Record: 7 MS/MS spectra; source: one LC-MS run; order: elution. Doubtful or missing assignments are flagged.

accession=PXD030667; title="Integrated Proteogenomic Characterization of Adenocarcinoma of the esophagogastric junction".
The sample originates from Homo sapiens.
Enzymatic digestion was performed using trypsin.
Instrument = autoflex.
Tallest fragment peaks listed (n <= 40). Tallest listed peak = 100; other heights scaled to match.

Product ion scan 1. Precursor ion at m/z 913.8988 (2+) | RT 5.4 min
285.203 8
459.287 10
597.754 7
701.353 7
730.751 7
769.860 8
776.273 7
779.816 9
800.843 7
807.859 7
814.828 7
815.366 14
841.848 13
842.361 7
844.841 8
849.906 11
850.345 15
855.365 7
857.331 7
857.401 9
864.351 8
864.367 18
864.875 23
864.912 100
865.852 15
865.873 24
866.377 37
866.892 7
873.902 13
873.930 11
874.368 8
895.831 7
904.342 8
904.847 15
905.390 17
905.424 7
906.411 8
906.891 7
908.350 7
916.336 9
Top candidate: RPMEEDGEEKS(ph)PSKK
Match confidence: 55%
Not ruled out: none in contention
Identified fragments:
285.203 8 ?
459.287 10 y4+
597.754 7 ?
701.353 7 ?
730.751 7 ?
769.860 8 ?
776.273 7 ?
779.816 9 ?
800.843 7 ?
807.859 7 ?
814.828 7 ?
815.366 14 ?
841.848 13 ?
842.361 7 ?
844.841 8 ?
849.906 11 ?
850.345 15 ?
855.365 7 ?
857.331 7 ?
857.401 9 ?
864.351 8 ?
864.367 18 ?
864.875 23 ?
864.912 100 precursor-H3PO4++
865.852 15 ?
865.873 24 ?
866.377 37 ?
866.892 7 ?
873.902 13 ?
873.930 11 ?
874.368 8 ?
895.831 7 ?
904.342 8 ?
904.847 15 ?
905.390 17 precursor-NH3++
905.424 7 ?
906.411 8 ?
906.891 7 ?
908.350 7 ?
916.336 9 ?

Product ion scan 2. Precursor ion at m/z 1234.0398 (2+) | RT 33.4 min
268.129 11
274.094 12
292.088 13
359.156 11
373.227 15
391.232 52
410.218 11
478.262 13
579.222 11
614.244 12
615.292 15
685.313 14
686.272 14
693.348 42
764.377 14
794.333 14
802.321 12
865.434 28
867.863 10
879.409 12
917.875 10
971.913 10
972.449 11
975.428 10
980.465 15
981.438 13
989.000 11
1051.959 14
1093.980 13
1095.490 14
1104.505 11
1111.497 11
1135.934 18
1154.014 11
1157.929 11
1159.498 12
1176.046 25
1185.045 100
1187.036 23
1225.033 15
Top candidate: S(ph)ISGTSTSEKPNSMDTANTSPFK
Match confidence: 60%
Not ruled out: SISGTSTSEKPNS(ph)MDTANTSPFK (confidence 10%); SIS(ph)GTSTSEKPNSMDTANTSPFK (confidence 5%)
The site of the modification is ambiguous.
Identified fragments (best match):
268.129 11 ?
274.094 12 ?
292.088 13 ?
359.156 11 ?
373.227 15 ?
391.232 52 y3+
410.218 11 ?
478.262 13 y4+
579.222 11 ?
614.244 12 ?
615.292 15 ?
685.313 14 ?
686.272 14 ?
693.348 42 y6+
764.377 14 y7+
794.333 14 ?
802.321 12 ?
865.434 28 y8+
867.863 10 ?
879.409 12 ?
917.875 10 ?
971.913 10 ?
972.449 11 ?
975.428 10 ?
980.465 15 y9+
981.438 13 ?
989.000 11 ?
1051.959 14 ?
1093.980 13 y21++
1095.490 14 ?
1104.505 11 ?
1111.497 11 y10+
1135.934 18 ?
1154.014 11 ?
1157.929 11 ?
1159.498 12 ?
1176.046 25 ?
1185.045 100 precursor-H3PO4++
1187.036 23 ?
1225.033 15 precursor-H2O++

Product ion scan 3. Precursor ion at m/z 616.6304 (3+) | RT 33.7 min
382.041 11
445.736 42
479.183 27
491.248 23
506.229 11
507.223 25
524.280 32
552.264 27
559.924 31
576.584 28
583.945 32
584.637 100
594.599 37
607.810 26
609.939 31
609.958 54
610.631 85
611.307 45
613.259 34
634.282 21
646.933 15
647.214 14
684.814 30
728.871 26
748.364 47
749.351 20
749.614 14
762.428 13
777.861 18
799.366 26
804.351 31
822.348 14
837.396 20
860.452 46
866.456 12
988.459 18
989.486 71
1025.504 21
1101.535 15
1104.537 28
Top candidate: LKS(ph)LHEAELLQSDER
Match confidence: 90%
Not ruled out: none in contention
Modified residues: phosphorylation on S3; Elemental formula: C75H127N22O30P; Precursor error: -7.2 ppm
Identified fragments:
382.041 11 ?
445.736 42 b8-H3PO4++
479.183 27 ?
491.248 23 ?
506.229 11 y4+
507.223 25 ?
524.280 32 ?
552.264 27 ?
559.924 31 ?
576.584 28 ?
583.945 32 ?
584.637 100 ?
594.599 37 ?
607.810 26 b10++
609.939 31 ?
609.958 54 ?
610.631 85 precursor-H2O+++
611.307 45 ?
613.259 34 ?
634.282 21 y5+
646.933 15 ?
647.214 14 ?
684.814 30 ?
728.871 26 ?
748.364 47 ?
749.351 20 ?
749.614 14 ?
762.428 13 ?
777.861 18 ?
799.366 26 ?
804.351 31 ?
822.348 14 ?
837.396 20 b14++
860.452 46 y7+
866.456 12 ?
988.459 18 b8+
989.486 71 y8+
1025.504 21 ?
1101.535 15 b9+
1104.537 28 ?

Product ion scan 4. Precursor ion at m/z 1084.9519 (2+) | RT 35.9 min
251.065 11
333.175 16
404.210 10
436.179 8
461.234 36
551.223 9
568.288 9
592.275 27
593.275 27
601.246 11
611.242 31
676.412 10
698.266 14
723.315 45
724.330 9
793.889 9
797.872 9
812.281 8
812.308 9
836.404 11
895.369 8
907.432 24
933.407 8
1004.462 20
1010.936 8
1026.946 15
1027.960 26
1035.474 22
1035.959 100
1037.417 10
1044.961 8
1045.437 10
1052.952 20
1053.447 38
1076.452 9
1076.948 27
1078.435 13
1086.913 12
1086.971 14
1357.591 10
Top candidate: KS(ph)SLDSNSSEM(ox)AIMMGADAK
Match confidence: 55%
Not ruled out: KSS(ph)LDSNSSEM(ox)AIMMGADAK (confidence 40%)
The site of the modification is ambiguous.
Identified fragments (best match):
251.065 11 ?
333.175 16 y3+
404.210 10 y4+
436.179 8 ?
461.234 36 y5+
551.223 9 ?
568.288 9 ?
592.275 27 y6+
593.275 27 ?
601.246 11 ?
611.242 31 b5+
676.412 10 ?
698.266 14 b6+
723.315 45 y7+
724.330 9 ?
793.889 9 ?
797.872 9 ?
812.281 8 ?
812.308 9 b7+
836.404 11 y8+
895.369 8 ?
907.432 24 y9+
933.407 8 ?
1004.462 20 ?
1010.936 8 ?
1026.946 15 ?
1027.960 26 ?
1035.474 22 ?
1035.959 100 precursor-H3PO4++
1037.417 10 ?
1044.961 8 ?
1045.437 10 ?
1052.952 20 precursor-CH4SO++
1053.447 38 precursor-CH4SO++ iso1
1076.452 9 precursor-NH3++
1076.948 27 ?
1078.435 13 ?
1086.913 12 ?
1086.971 14 ?
1357.591 10 y13+

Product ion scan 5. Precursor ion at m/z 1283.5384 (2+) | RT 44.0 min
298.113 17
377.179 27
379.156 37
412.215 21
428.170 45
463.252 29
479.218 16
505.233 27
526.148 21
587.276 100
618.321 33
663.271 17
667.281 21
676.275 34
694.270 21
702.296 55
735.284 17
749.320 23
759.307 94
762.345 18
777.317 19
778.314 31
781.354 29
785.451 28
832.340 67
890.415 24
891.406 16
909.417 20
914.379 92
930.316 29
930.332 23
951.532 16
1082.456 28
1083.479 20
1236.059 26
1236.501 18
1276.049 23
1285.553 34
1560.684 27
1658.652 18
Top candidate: EWYQSTIPQSPS(ph)PAPDDPEEGR
Match confidence: 45%
Not ruled out: EWYQSTIPQS(ph)PSPAPDDPEEGR (confidence 40%)
The site of the modification is ambiguous.
Identified fragments (best match):
298.113 17 b2-H2O+
377.179 27 ?
379.156 37 int. YQS
412.215 21 ?
428.170 45 ?
463.252 29 ?
479.218 16 ?
505.233 27 ?
526.148 21 ?
587.276 100 y5+
618.321 33 ?
663.271 17 ?
667.281 21 ?
676.275 34 b5-H2O+
694.270 21 b5+
702.296 55 y6+
735.284 17 ?
749.320 23 ?
759.307 94 ?
762.345 18 ?
777.317 19 b6-H2O+
778.314 31 b6-NH3+
781.354 29 ?
785.451 28 ?
832.340 67 ?
890.415 24 b7-H2O+
891.406 16 b7-NH3+
909.417 20 ?
914.379 92 y8+
930.316 29 ?
930.332 23 ?
951.532 16 ?
1082.456 28 y10+
1083.479 20 ?
1236.059 26 ?
1236.501 18 ?
1276.049 23 ?
1285.553 34 ?
1560.684 27 y15-H3PO4+
1658.652 18 y15+

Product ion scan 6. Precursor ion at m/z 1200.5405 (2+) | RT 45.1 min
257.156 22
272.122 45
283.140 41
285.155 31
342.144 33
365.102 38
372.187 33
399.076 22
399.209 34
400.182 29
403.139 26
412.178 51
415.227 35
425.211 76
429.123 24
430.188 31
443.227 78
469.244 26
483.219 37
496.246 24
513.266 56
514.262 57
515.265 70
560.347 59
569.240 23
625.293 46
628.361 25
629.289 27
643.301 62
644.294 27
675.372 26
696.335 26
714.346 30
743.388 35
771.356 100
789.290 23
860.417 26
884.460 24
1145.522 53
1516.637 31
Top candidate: AAAASAAEAGIATTGTEDS(ph)DDALLK
Match confidence: 90%
Not ruled out: none in contention
Modified residues: phosphorylation on S19; Elemental formula: C95H159N26O44P; Precursor error: -3.2 ppm
Identified fragments:
257.156 22 ?
272.122 45 int. AAE
283.140 41 ?
285.155 31 b4+
342.144 33 ?
365.102 38 ?
372.187 33 b5+
399.076 22 ?
399.209 34 ?
400.182 29 ?
403.139 26 ?
412.178 51 ?
415.227 35 a6+
425.211 76 b6-H2O+
429.123 24 ?
430.188 31 ?
443.227 78 b6+
469.244 26 ?
483.219 37 ?
496.246 24 b7-H2O+
513.266 56 ?
514.262 57 b7+
515.265 70 ?
560.347 59 ?
569.240 23 ?
625.293 46 b8-H2O+
628.361 25 ?
629.289 27 ?
643.301 62 b8+
644.294 27 ?
675.372 26 ?
696.335 26 b9-H2O+
714.346 30 b9+
743.388 35 y7-H3PO4+
771.356 100 b10+
789.290 23 ?
860.417 26 ?
884.460 24 b11+
1145.522 53 y11-H3PO4+
1516.637 31 y14+

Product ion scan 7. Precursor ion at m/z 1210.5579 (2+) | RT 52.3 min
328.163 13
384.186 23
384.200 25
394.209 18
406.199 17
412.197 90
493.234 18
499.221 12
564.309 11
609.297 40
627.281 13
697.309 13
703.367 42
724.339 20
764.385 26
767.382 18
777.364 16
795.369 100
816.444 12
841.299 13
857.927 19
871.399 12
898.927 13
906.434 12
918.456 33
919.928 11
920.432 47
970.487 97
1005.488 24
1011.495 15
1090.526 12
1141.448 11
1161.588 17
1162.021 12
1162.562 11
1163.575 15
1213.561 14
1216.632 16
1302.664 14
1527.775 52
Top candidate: S(ph)QSVPGAWPGASPLSSQPLSGSSR
Match confidence: 60%
Not ruled out: SQS(ph)VPGAWPGASPLSSQPLSGSSR (confidence 30%)
The site of the modification is ambiguous.
Identified fragments (best match):
328.163 13 ?
384.186 23 b4-H3PO4+
384.200 25 ?
394.209 18 ?
406.199 17 y4+
412.197 90 int. PGAW
493.234 18 y5+
499.221 12 ?
564.309 11 ?
609.297 40 b7-H3PO4+
627.281 13 ?
697.309 13 ?
703.367 42 y7+
724.339 20 ?
764.385 26 y16++
767.382 18 ?
777.364 16 ?
795.369 100 b8-H3PO4+
816.444 12 ?
841.299 13 ?
857.927 19 ?
871.399 12 ?
898.927 13 ?
906.434 12 ?
918.456 33 y9+
919.928 11 ?
920.432 47 ?
970.487 97 ?
1005.488 24 y10+
1011.495 15 ?
1090.526 12 ?
1141.448 11 ?
1161.588 17 ?
1162.021 12 ?
1162.562 11 ?
1163.575 15 ?
1213.561 14 ?
1216.632 16 ?
1302.664 14 y13+
1527.775 52 y16+